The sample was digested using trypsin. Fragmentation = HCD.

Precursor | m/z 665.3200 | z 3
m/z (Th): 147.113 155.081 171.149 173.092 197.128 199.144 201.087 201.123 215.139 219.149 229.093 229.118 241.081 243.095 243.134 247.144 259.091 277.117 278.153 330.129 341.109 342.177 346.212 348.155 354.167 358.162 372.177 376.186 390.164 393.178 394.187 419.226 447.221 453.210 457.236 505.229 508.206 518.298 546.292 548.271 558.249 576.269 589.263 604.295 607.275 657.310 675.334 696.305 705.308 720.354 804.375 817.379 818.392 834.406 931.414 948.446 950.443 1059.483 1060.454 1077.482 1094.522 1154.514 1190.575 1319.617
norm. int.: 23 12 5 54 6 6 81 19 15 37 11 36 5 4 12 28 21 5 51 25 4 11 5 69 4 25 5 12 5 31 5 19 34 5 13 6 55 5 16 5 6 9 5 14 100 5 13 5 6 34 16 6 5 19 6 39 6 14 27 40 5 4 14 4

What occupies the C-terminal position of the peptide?
Lysine [K].

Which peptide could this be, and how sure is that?
AEFVVEEIENNLVDDMK (almost certain)

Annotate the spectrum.
y1 (147.11), internal VV-CO (171.15), a2 (173.09), internal VV (199.14), b2 (201.09), internal VE-CO (201.12), internal EI-CO (215.14), internal FV-CO (219.15), internal NN (229.09), internal VE (229.12), internal EE-H2O (241.08), internal EI (243.13), internal FV (247.14), internal EE (259.09), internal EF (277.12), y2 (278.15), internal VDD (330.13), internal NNL (342.18), internal FVV (346.21), b3 (348.16), internal EEI-H2O (354.17), internal VEE (358.16), internal EEI (372.18), internal EFV (376.19), y3 (393.18), a4 (419.23), b4 (447.22), y4 (508.21), a5 (518.30), b5 (546.29), y5-H2O (589.26), y5 (607.28), b6 (675.33), y6 (720.35), b7 (804.38), y7-NH3 (817.38), y7 (834.41), y8-NH3 (931.41), y8 (948.45), y9-H2O (1059.48), y9-NH3 (1060.45), y9 (1077.48), y10 (1190.58), y11 (1319.62)

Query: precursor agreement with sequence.
The calculated m/z equals 665.3190; accordingly, the error equals +1.6 ppm.

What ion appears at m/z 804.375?
m/z 804.375 is labelled b7, which refers to the first 7 residues (AEFVVEE), charge 1+.